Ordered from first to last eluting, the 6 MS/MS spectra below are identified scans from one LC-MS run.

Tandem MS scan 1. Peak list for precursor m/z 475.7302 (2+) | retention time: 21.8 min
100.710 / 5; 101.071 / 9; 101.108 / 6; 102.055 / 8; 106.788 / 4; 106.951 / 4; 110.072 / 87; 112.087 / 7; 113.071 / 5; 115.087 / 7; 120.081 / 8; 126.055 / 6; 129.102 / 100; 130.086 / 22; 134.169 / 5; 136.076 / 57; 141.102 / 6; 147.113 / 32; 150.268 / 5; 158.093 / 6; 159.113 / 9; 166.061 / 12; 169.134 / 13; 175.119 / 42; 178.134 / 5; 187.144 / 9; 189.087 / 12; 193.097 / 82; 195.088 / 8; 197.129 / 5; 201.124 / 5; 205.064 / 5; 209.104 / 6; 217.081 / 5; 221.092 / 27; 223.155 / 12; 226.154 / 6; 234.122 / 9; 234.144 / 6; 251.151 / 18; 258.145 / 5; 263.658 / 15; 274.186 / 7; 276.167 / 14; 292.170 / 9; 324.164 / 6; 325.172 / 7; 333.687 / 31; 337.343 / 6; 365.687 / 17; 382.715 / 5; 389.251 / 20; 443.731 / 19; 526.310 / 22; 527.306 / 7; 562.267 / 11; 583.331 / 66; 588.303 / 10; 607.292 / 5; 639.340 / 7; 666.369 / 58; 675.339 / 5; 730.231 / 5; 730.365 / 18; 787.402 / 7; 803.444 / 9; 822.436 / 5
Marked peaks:
175.119	y(1)
276.167	y(2)
389.251	y(3)
526.310	y(4)
263.658	y(4)++
583.331	y(5)
292.170	y(5)++
730.365	y(6)
365.687	y(6)++
221.092	b(2)
158.093	y(1)-NH3
666.369	y(6)-CH4SO
333.687	y(6)-CH4SO++
193.097	a(2)
443.731	prec-CH4SO++
195.088	int. GH
205.064	int. M(+15.99)G
223.155	int. HL-CO
251.151	int. HL
110.072	immonium H
112.087	immonium R-NH3
136.076	immonium Y
Sequence: GYM(+15.99)GHLTR (confident, 99%)
Chemical formula: C40H63N13O12S | Theoretical neutral mass: 949.4440 Da | Bonds covered: 6 of 7

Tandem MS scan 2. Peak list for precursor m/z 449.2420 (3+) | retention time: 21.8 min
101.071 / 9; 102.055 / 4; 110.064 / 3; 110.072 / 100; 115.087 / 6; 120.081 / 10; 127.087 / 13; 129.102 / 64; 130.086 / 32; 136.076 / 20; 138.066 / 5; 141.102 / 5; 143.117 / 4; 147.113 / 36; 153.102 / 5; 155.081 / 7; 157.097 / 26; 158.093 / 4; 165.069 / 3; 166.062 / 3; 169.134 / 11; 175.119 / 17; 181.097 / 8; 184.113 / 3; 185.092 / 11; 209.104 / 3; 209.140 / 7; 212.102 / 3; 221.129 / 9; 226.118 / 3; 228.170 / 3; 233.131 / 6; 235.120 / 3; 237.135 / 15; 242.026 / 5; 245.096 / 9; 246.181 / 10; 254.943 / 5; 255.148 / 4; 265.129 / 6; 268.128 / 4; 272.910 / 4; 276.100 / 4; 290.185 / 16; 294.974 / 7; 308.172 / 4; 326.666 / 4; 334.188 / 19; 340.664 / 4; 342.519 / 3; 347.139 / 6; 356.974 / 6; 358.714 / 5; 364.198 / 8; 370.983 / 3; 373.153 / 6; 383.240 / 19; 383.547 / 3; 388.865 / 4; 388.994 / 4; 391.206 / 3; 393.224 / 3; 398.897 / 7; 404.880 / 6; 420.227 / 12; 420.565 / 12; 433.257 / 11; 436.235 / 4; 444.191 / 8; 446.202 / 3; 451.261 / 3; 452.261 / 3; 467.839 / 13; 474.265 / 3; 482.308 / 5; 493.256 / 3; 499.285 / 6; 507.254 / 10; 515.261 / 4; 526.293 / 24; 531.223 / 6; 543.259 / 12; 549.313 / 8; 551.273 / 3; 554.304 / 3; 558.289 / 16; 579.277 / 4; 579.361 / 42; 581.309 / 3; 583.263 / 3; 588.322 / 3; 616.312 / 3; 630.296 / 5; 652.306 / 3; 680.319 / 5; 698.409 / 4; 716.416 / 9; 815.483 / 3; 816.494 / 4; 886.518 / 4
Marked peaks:
147.113	y(1)
246.181	y(2)
383.240	y(3)
482.308	y(4)
579.361	y(5)
290.185	y(5)++
716.416	y(6)
358.714	y(6)++
815.483	y(7)
886.518	y(8)
581.309	y(10)++
420.227	y(11)+++
185.092	b(2)
531.223	b(5)
630.296	b(6)
129.102	y(1)-H2O
130.086	y(1)-NH3
228.170	y(2)-H2O
499.285	y(9)-NH3++
549.313	y(10)-CH4SO++
268.128	b(3)-CH4SO
157.097	a(2)
308.172	int. AVH
334.188	int. VHP
347.139	int. M(+15.99)QA
373.153	int. PM(+15.99)Q
433.257	int. VHPV
444.191	int. PM(+15.99)QA
543.259	int. PM(+15.99)QAV
680.319	int. PM(+15.99)QAVH
101.071	immonium Q
110.072	immonium H
420.565	y(11)+++ isotope
Sequence: SPM(+15.99)QAVHPVHVK (confident, 99%)
Chemical formula: C59H96N18O16S | Theoretical neutral mass: 1344.6972 Da | Bonds covered: 10 of 11

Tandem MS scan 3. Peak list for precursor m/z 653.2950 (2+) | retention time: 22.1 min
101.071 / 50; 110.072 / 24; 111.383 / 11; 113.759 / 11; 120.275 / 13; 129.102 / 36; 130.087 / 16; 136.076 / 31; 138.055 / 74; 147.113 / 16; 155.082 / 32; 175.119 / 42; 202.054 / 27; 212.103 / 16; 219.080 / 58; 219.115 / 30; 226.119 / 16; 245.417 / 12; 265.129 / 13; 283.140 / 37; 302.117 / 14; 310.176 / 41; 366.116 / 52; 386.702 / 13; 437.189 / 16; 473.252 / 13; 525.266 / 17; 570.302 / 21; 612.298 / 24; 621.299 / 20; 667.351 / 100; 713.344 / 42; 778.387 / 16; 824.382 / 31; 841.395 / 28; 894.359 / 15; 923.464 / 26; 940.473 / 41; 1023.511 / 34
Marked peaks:
147.113	y(1)
310.176	y(2)
525.266	y(4)
612.298	y(5)
713.344	y(6)
940.473	y(8)
219.080	b(2)
366.116	b(3)
129.102	y(1)-H2O
130.087	y(1)-NH3
824.382	y(7)-NH3
1023.511	y(9)-CH4SO
155.082	b(2)-CH4SO
302.117	b(3)-CH4SO
621.299	prec-CH4SO++
101.071	immonium Q
136.076	immonium Y
Sequence: AM(+15.99)M(+15.99)VQTSSQYK (confident, 99%)
Chemical formula: C53H88N14O20S2 | Theoretical neutral mass: 1304.5741 Da | Bonds covered: 7 of 10

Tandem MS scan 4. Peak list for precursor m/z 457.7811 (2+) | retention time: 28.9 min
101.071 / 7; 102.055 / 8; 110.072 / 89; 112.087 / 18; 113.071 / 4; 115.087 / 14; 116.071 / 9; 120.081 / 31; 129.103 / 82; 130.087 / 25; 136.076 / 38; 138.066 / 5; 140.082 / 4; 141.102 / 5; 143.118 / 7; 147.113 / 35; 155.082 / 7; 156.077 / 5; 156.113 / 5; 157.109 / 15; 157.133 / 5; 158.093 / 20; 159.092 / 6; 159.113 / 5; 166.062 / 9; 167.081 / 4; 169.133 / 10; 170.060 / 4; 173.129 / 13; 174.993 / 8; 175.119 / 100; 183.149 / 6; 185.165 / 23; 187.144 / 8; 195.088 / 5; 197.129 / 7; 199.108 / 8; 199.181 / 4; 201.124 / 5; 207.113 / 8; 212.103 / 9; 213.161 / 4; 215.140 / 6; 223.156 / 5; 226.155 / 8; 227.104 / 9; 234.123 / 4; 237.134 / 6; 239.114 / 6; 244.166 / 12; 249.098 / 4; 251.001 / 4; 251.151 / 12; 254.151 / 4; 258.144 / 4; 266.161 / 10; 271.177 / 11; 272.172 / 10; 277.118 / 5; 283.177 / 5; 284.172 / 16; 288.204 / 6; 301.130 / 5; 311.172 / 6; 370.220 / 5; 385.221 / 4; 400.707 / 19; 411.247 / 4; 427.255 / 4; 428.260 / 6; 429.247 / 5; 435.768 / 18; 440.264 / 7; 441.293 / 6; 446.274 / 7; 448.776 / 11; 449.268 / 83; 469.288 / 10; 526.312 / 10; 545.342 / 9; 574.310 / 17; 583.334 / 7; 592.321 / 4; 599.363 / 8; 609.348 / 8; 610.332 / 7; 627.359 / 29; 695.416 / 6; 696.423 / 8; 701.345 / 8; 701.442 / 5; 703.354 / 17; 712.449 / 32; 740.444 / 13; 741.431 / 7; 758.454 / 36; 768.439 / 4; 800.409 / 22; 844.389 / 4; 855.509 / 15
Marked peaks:
175.119	y(1)
288.204	y(2)
446.274	y(4)
545.342	y(5)
758.454	y(8)
370.220	b(4)
469.288	b(5)
526.312	b(6)
627.359	b(7)
740.444	b(8)
157.109	y(1)-H2O
158.093	y(1)-NH3
271.177	y(2)-NH3
428.260	y(4)-H2O
429.247	y(4)-NH3
741.431	y(8)-NH3
609.348	b(7)-H2O
610.332	b(7)-NH3
441.293	a(5)
599.363	a(7)
712.449	a(8)
448.776	prec-H2O++
449.268	prec-NH3++
258.144	int. VGT
112.087	immonium R-NH3
Sequence: RGGVVGTLR (confident, 99%)
Chemical formula: C38H71N15O11 | Theoretical neutral mass: 913.5457 Da | Bonds covered: 6 of 8

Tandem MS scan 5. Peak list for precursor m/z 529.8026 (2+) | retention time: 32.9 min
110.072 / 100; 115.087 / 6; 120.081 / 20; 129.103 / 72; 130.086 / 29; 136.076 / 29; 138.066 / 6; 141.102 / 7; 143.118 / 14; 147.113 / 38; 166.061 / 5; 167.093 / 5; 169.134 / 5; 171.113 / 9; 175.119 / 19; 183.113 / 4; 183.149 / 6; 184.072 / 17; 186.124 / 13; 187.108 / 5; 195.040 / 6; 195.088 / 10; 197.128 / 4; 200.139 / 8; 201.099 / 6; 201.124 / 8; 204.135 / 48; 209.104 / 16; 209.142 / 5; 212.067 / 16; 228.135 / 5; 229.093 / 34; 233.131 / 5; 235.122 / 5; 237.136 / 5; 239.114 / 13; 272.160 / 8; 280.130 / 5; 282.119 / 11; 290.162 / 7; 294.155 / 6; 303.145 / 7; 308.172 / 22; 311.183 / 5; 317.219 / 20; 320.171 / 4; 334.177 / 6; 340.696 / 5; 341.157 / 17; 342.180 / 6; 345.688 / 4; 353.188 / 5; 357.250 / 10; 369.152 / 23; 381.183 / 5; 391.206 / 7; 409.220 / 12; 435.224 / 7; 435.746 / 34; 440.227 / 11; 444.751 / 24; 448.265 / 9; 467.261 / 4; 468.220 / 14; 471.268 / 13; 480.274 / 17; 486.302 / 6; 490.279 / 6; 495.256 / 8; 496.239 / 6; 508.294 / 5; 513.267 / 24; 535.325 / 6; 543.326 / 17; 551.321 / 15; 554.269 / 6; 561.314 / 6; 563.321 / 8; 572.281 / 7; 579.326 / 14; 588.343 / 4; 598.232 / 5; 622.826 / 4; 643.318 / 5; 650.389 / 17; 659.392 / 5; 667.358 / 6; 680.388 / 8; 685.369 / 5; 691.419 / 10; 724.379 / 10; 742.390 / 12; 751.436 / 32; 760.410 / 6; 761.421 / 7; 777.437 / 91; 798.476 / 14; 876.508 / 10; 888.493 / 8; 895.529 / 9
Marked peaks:
147.113	y(1)
204.135	y(2)
317.219	y(3)
551.321	y(5)
650.389	y(6)
751.436	y(7)
888.493	y(8)
444.751	y(8)++
171.113	b(2)
308.172	b(3)
409.220	b(4)
579.326	b(6)
742.390	b(7)
129.103	y(1)-H2O
130.086	y(1)-NH3
186.124	y(2)-H2O
187.108	y(2)-NH3
435.746	y(8)-H2O++
471.268	y(9)-H2O++
391.206	b(4)-H2O
490.279	b(5)-H2O
561.314	b(6)-H2O
724.379	b(7)-H2O
143.118	a(2)
183.113	int. TV-H2O
201.124	int. TV
209.104	int. AH
239.114	int. HT
272.160	int. TVA
334.177	int. VAY
435.224	int. TVAY
110.072	immonium H
136.076	immonium Y
Sequence: VAHTVAYLGK (confident, 99%)
Chemical formula: C49H79N13O13 | Theoretical neutral mass: 1057.5920 Da | Bonds covered: 8 of 9

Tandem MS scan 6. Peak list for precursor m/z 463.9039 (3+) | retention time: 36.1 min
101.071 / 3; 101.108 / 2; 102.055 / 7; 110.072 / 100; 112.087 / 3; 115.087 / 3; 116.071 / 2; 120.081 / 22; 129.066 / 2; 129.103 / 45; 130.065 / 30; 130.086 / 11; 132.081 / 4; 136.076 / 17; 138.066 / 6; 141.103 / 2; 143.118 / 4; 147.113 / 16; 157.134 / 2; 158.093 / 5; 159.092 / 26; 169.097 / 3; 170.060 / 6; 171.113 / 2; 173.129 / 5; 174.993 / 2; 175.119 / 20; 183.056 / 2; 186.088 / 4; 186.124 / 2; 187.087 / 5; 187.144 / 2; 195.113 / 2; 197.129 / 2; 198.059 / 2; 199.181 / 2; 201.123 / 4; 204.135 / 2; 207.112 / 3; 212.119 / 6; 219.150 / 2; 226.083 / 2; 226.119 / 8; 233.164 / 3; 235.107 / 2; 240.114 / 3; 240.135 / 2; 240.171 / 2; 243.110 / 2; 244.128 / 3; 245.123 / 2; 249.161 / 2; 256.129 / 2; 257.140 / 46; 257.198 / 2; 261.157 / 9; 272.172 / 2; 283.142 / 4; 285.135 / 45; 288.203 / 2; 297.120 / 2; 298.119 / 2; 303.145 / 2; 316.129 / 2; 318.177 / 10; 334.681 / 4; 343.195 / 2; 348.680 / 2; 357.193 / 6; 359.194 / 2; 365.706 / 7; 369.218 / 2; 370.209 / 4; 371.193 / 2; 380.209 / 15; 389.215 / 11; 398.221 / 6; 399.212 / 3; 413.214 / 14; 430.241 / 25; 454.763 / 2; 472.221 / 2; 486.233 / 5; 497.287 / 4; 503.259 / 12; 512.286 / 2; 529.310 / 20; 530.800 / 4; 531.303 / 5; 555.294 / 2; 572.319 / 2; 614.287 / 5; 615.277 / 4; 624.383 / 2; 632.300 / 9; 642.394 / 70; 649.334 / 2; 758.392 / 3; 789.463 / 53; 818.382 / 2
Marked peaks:
147.113	y(1)
261.157	y(2)
318.177	y(3)
389.215	y(4)
195.113	y(4)++
503.259	y(5)
632.300	y(6)
818.382	y(7)
257.198	b(2)
129.103	b(2)++
572.319	b(4)
758.392	b(5)
130.086	y(1)-NH3
244.128	y(2)-NH3
486.233	y(5)-NH3
614.287	y(6)-H2O
615.277	y(6)-NH3
240.171	b(2)-NH3
369.218	b(3)-NH3
555.294	b(4)-NH3
371.193	b(5)-NH3++
101.108	a(1)
243.110	int. NAG
102.055	immonium E
159.092	immonium W
Sequence: KKEWWENAGNK (confident, 99%)
Chemical formula: C63H92N18O18 | Theoretical neutral mass: 1388.6837 Da | Bonds covered: 8 of 10
Probably mixed in: HFIVPASR [z=2] - y(1) 175.119, b(2) 285.135, b(3) 398.221, y(4) 430.241, b(4) 497.287, y(5) 529.310, y(6) 642.394, y(7) 789.463

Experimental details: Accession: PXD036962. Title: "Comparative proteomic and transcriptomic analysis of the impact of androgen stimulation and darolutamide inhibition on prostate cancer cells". Material from Homo sapiens was analysed. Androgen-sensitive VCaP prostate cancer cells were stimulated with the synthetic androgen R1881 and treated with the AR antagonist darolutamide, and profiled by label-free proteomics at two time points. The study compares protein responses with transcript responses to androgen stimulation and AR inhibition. The peptides come from proteins digested with trypsin. Acquisition: HCD on Q Exactive Plus.